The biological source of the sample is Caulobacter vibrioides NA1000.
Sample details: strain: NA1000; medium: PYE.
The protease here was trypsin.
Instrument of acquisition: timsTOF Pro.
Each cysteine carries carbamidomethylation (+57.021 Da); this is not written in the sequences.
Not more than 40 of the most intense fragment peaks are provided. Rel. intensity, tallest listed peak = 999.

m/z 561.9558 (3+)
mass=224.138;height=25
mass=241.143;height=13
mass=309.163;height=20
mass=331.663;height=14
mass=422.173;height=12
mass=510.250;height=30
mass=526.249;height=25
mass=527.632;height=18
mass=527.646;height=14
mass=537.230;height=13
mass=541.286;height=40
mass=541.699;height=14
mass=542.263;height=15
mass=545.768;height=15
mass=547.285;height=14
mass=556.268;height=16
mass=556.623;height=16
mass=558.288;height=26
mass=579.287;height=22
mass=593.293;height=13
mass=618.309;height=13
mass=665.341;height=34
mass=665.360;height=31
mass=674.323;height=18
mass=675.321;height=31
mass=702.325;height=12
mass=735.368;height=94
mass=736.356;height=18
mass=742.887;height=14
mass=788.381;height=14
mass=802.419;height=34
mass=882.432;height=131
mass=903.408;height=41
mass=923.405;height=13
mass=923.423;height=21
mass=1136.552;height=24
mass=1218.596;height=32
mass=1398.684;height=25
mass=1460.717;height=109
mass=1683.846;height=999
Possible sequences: no reliable match
Measured neutral mass: 1682.846 Da